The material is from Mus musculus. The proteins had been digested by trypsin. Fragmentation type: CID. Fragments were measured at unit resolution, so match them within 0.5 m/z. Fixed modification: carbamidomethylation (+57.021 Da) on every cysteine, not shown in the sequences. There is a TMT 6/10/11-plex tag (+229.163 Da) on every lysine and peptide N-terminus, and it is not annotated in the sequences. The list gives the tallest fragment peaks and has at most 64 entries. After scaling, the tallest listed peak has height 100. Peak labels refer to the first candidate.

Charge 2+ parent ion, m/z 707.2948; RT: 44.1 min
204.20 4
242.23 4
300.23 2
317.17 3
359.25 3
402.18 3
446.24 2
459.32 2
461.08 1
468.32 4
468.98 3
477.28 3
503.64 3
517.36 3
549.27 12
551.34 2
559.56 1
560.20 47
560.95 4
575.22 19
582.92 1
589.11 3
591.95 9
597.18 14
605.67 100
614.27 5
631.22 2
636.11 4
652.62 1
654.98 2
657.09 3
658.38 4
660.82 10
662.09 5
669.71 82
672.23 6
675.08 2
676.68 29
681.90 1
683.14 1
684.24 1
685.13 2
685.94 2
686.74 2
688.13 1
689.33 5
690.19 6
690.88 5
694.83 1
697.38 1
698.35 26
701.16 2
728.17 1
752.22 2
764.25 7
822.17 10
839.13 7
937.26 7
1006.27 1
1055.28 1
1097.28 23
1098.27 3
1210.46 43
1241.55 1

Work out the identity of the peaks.
  1210.46 b8
  698.35 p-H2O(2+)
  1097.28 b7
  575.22 b3
  822.17 b5
  591.95 y5
  839.13 y7
  937.26 b6
  662.09 b4
  204.20 y2
  1098.27 b7 13C
  477.28 y4
  317.17 y3
  359.25 b1
  752.22 y6

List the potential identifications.
1. ESESCDCLQG: near certain, 99%

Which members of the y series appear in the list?
y2, y3, y4, y5, y6 and y7.

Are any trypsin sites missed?
The peptide contains none.

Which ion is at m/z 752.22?
The m/z 752.22 peak is y6, meaning the last 6 residues (CDCLQG), charge 1+.

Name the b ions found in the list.
b1, b3, b4, b5, b6, b7 and b8.